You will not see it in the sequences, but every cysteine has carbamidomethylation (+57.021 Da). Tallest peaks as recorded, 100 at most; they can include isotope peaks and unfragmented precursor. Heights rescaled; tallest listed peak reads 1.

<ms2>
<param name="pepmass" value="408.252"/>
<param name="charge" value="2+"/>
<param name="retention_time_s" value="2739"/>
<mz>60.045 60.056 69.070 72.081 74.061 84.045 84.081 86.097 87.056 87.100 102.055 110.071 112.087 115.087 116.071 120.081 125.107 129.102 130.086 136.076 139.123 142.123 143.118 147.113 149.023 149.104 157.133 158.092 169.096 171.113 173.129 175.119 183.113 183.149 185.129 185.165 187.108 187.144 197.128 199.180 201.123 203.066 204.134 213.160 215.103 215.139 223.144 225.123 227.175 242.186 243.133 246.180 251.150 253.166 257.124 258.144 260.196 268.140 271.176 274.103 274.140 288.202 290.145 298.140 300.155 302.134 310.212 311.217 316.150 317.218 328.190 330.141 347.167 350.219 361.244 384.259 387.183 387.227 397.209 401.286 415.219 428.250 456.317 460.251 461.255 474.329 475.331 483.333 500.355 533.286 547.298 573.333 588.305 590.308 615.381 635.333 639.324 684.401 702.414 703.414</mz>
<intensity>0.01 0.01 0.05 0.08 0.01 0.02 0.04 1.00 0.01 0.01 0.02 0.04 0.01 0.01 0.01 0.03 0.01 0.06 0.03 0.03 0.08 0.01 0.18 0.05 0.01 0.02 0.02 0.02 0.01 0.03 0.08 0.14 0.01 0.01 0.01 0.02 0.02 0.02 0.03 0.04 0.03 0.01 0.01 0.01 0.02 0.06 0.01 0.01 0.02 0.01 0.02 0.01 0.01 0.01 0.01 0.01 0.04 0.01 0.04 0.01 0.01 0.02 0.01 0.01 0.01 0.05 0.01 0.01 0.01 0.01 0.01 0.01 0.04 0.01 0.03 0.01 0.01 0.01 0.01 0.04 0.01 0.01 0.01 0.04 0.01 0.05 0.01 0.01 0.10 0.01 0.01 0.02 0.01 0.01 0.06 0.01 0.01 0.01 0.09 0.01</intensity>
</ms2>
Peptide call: ISDVIIR
Estimated confidence: 0.95
Modified residues: none; Matched intensity: 60%; Bond coverage: 6 of 6; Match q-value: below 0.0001
Fragment ions: [(60.045, "imm S"), (72.081, "imm V"), (86.097, "imm L/I"), (87.100, "imm L/I isotope"), (112.087, "imm R-NH3"), (158.092, "y1-NH3"), (173.129, "a2"), (175.119, "y1"), (183.113, "b2-H2O"), (185.165, "VI-CO internal"), (187.108, "DV-CO internal"), (199.180, "II-CO internal"), (201.123, "b2"), (203.066, "SD internal"), (213.160, "VI internal"), (215.103, "DV internal"), (227.175, "II internal"), (271.176, "y2-NH3"), (288.202, "y2"), (298.140, "b3-H2O"), (302.134, "SDV internal"), (316.150, "b3"), (384.259, "y3-NH3"), (397.209, "b4-H2O"), (401.286, "y3"), (415.219, "b4"), (483.333, "y4-NH3"), (500.355, "y4"), (615.381, "y5"), (684.401, "y6-H2O"), (702.414, "y6"), (703.414, "y6 isotope")]

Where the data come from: Taxon: Schistosoma mansoni. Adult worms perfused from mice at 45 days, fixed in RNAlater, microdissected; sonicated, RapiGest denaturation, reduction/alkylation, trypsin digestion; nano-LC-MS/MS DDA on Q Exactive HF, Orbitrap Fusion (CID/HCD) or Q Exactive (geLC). Experimental condition: material: male posterior third (back end); time: adult, 45 days after mouse infection; sex: male. The sample was digested using trypsin.